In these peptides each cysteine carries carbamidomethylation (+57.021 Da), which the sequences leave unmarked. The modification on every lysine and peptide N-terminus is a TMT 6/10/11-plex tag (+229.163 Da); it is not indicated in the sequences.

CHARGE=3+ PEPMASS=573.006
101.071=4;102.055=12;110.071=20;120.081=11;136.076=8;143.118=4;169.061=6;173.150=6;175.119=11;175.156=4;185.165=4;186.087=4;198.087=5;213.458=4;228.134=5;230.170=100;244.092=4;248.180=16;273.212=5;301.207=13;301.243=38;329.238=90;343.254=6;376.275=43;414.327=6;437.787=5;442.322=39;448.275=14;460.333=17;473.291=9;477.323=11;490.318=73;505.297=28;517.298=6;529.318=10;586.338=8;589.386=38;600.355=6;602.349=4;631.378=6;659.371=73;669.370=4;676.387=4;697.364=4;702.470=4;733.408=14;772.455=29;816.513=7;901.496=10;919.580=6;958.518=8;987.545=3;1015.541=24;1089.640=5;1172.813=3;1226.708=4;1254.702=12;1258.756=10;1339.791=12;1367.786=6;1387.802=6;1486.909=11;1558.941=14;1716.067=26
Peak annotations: 376.275 y1 +K, 490.318 y2 +N, 589.386 y3 +V, 702.470 y4 +L, 816.513 y6 +GG, 301.207 b1 +A, 448.275 b2 +F, 505.297 b3 +G, 602.349 b4 +P, 659.371 b5 +G, 772.455 b6 +L, 901.496 b7 +E, 958.518 b8 +G, 1015.541 b9 +G, 273.212 a1, 631.378 a5, 987.545 a9, 228.134 internal-GGL, 244.092 internal-EGG, 102.055 imm E, 120.081 imm F, 230.170 tag ion
Candidates, best first: {"AFGPGLEGGLVNK": "near certain"}
Mods: only the fixed ones | Formula: C73[13C]8H131N17[15N]2O21 | Calculated monoisotopic mass: 1715.9976 Da | Protein: Filamin-C (FLNC, Q14315) | Location: 1355-1367 | Taxon: Homo sapiens | Precursor neutral mass: 1715.996 Da | Order not shown by the fragments: none

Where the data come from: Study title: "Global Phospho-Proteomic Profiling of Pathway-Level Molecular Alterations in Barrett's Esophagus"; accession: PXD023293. The sample under study is from Homo sapiens. Conditions of this sample: material: esophageal biopsy; multiplexed: Barrett's esophagus, paired adjacent normal and non-Barrett's control biopsies. Proteolysis was carried out with trypsin. Mass spectrometer used: Q Exactive HF-X. Fragment peaks have been charge-reduced to 1+ wherever their charge could be determined.